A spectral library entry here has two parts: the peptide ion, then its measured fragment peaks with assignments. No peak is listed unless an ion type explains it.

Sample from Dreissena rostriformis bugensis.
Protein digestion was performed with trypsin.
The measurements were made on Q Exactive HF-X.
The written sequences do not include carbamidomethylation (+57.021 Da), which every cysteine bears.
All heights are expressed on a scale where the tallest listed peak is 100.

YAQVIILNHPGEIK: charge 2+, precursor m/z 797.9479
101.071 [56] [imm(Q)]
129.102 [35] [y1-H2O]
136.075 [48] [imm(Y)]
147.112 [24] [y1]
235.107 [29] [b2]
363.166 [100] [b3]
462.233 [53] [b4]
543.315 [89] [y5]
680.370 [22] [y6]
794.412 [35] [y7]
907.495 [46] [y8]
1020.582 [76] [y9]
1133.666 [66] [y10]
1232.732 [31] [y11]
How sure: 99%

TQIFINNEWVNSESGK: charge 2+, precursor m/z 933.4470
101.071 [11] [imm(Q)]
120.081 [20] [imm(F)]
129.102 [31] [y1-H2O]
147.112 [23] [y1]
213.086 [11] [b2-NH3]
230.113 [100] [b2]
233.165 [13] [internal IF-CO]
261.159 [14] [internal IF]
291.165 [12] [y3]
343.198 [39] [b3]
490.263 [14] [b4]
621.283 [32] [y6]
720.351 [13] [y7]
906.431 [22] [y8]
1035.463 [11] [y9]
1263.560 [32] [y11]
1376.628 [11] [y12]
How sure: 90%